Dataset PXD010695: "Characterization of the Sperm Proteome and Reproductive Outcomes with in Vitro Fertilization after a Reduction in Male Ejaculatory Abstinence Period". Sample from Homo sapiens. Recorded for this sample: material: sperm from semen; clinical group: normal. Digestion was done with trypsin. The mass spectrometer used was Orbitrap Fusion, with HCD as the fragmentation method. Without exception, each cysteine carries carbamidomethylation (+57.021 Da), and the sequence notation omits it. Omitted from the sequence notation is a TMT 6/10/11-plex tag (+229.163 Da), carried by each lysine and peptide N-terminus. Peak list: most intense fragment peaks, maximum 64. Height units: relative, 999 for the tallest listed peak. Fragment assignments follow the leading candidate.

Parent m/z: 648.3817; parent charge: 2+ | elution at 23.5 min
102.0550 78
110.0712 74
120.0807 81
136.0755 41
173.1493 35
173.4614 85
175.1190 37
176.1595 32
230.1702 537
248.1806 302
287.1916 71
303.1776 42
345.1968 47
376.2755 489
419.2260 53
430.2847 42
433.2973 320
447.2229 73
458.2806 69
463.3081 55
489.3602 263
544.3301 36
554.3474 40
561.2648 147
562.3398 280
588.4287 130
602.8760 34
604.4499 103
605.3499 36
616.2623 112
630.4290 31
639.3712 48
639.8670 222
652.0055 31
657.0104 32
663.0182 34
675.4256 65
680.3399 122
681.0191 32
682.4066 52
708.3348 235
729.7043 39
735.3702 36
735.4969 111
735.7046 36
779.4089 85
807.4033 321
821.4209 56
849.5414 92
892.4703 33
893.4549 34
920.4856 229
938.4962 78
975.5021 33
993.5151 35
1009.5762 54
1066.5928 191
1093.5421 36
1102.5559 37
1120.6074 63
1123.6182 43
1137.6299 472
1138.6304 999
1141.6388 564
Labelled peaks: 230.17: whole tag, 376.28: y(1), 807.40: b(5), 489.36: y(2), 708.33: b(4), 920.49: b(6), 639.87: p-NH3^2, 561.26: b(3), 588.43: y(3), 680.34: a(4), 735.50: y(4), 849.54: y(5), 779.41: a(5), 120.08: imm F, 447.22: b(2), 287.19: b(1), 1009.58: y(6), 419.23: a(2), 639.37: p-H2O^2
Top candidate: GCNFVLK
Reliability: very high, 99%
Mods: only the fixed ones
Error: +1.2 ppm
Intensity explained: 40%
Cleavages seen: 6 of 6
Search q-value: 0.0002
Organism: Homo sapiens